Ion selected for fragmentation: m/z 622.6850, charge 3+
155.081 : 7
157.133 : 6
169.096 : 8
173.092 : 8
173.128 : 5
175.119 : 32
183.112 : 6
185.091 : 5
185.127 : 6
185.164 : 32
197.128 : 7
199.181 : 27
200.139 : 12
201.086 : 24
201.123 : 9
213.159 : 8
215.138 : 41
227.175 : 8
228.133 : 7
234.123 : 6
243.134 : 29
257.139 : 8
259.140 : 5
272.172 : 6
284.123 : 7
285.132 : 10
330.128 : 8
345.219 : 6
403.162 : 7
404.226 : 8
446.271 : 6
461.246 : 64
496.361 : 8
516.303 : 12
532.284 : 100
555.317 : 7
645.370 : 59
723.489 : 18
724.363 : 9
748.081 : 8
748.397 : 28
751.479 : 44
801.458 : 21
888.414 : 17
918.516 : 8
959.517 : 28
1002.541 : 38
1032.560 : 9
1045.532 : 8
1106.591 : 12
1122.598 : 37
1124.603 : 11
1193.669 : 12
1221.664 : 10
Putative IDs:
#1 LILRPSAPGC[+57.0215]GVIAGGATR | 0.99
Molecular formula: C80H140N26O23S
Calculated monoisotopic mass: 1865.0305 Da
Explained intensity: 56%
Residues whose order the peaks leave open: L3-R4, P5-A7, P8-C10, G16-T18
Assigned peaks:
155.081: internal PG
157.133: internal IA-CO
169.096: internal AP
173.092: internal AT
175.119: y1
185.091: internal PS
185.127: internal IA
185.164: internal VI-CO
199.181: a2
213.159: internal VI
227.175: b2
259.140: y2-NH3
404.226: y4
461.246: y5
496.361: b4
532.284: y6
645.370: y7
723.489: a7
751.479: b7
801.458: y9
1122.598: b11
1221.664: b12

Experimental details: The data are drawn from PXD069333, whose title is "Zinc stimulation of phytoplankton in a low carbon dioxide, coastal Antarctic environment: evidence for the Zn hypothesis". Shipboard incubation experiments with natural coastal Antarctic phytoplankton communities tested whether zinc, iron and vitamin B12 limit growth. Seawater was amended with iron, zinc, B12, combinations, or the iron chelator desferrioxamine B, and the biomass was analysed by metaproteomics to detect zinc and iron stress proteins. Experimental condition: organism: marine phytoplankton community (marine metagenome); material: seawater particulate biomass on GFF filter; setting: coastal Antarctic surface ocean, shipboard incubation; treatment: unamended control. Enzyme: trypsin. The spectra were recorded on Orbitrap Fusion.